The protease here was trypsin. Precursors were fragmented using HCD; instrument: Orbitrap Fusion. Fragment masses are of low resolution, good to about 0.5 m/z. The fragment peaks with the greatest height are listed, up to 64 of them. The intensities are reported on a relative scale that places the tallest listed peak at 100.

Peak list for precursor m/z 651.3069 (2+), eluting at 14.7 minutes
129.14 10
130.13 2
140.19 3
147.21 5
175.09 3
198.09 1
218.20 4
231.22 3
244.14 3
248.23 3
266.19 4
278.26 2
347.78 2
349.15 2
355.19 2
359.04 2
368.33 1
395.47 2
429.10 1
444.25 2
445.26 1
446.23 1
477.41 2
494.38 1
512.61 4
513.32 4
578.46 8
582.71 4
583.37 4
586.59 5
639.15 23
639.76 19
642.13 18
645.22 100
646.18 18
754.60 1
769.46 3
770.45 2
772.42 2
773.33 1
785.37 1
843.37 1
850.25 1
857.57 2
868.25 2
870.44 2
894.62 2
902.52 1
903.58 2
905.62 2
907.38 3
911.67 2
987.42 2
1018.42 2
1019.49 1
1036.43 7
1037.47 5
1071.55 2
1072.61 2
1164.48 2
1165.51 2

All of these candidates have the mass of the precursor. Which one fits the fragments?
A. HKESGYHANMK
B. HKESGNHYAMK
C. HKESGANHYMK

Chosen: B (HKESGNHYAMK).

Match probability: 99%
Peak identities: 642.13 is precursor-H2O²⁺, 129.14 is y_1-H2O, 1036.43 is y_9, 147.21 is y_1, 1037.47 is y_9 iso1, 266.19 is b_2, 582.71 is y_10²⁺, 248.23 is b_2-H2O, 907.38 is y_8, 349.15 is y_3, 278.26 is y_2